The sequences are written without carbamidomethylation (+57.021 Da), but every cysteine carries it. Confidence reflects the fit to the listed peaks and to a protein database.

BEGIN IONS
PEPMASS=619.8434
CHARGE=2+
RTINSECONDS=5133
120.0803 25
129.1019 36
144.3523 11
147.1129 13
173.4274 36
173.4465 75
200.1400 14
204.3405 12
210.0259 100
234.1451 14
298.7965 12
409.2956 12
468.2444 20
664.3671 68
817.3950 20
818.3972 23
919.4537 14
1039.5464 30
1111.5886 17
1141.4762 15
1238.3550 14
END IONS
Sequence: KALFDPVSFSK
Est. probability: 0.99
Molecular formula: C59H91N13O16
Theoretical neutral mass: 1237.6707 Da
Precursor error: +1.3 ppm
Bonds covered: 5 of 10
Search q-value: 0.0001
Order not fixed by the main ion series: K1-A2, L3-D5, P6-V7, S8-F9
Peak assignments:
664.3671: y_6
129.1019: y_1-H2O
1039.5464: y_9
120.0803: imm(F)
468.2444: y_4
234.1451: y_2
200.1400: b_2
147.1129: y_1

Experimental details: Sample from Mus musculus. The sample: material: testis lysate; treatment: SLX/SLXL1 antibody immunoprecipitation. Proteins were subjected to digestion with trypsin. Fragmented using HCD.